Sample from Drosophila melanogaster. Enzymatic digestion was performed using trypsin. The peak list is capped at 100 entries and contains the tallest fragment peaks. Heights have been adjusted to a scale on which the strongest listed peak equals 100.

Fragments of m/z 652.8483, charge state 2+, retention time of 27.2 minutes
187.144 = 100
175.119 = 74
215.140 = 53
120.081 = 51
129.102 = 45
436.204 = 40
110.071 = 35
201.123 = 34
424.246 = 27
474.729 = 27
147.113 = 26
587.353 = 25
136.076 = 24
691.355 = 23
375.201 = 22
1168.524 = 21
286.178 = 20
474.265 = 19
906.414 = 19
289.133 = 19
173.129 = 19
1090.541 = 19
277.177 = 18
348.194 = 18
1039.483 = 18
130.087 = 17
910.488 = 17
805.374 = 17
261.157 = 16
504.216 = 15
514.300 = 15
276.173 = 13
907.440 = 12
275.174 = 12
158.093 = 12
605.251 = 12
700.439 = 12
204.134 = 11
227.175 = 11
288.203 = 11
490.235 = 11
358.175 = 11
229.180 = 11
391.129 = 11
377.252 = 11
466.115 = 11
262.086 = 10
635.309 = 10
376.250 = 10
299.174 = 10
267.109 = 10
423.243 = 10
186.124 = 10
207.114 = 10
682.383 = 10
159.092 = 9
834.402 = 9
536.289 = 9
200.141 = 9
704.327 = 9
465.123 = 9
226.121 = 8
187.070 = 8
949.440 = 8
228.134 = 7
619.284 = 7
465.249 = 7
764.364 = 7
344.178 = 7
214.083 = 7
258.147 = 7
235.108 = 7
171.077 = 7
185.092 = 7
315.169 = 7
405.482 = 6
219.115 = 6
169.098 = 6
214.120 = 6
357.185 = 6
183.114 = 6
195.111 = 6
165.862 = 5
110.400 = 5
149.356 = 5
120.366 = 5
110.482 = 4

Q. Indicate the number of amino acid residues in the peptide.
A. Number of residues: 11.

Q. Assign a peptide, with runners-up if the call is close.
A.
  TLNM[+15.9949]EIIVNNK	99%

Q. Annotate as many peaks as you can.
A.
- y1-H2O, 129.102
- y1-NH3, 130.087
- y1, 147.113
- a2, 187.144
- b2, 215.140
- y2, 261.157
- y3-NH3, 358.175
- y3, 375.201
- int NM[+15.9949]E, 391.129
- y4, 474.265
- int LNM[+15.9949]E, 504.216
- y5, 587.353
- b5, 605.251
- y6, 700.439
- y9, 1090.541